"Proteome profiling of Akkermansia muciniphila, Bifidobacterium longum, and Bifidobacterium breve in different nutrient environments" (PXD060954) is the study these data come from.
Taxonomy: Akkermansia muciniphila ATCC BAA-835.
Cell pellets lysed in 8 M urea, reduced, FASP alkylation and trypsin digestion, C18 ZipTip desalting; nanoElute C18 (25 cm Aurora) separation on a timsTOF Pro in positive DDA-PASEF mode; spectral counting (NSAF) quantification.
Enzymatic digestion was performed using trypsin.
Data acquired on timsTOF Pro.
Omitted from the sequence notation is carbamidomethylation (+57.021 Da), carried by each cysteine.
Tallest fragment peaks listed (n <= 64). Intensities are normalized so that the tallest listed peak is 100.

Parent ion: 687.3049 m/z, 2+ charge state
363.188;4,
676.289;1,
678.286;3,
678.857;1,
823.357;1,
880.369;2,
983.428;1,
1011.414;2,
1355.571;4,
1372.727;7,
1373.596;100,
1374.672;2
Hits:
  RMVCEFGMSEK (prob. 0.90)
Theoretical neutral mass: 1372.5938 Da
Precursor mass error: +1.1 ppm
Matched intensity: 89%
Protein's organism: Akkermansia muciniphila
Order taken from the database: R1-E5, S9-K11
Matched peaks:
y3 363.188
b5 676.289
precursor-H2O++ 678.286
b6 823.357
b7 880.369
a8 983.428
b8 1011.414
precursor 1373.596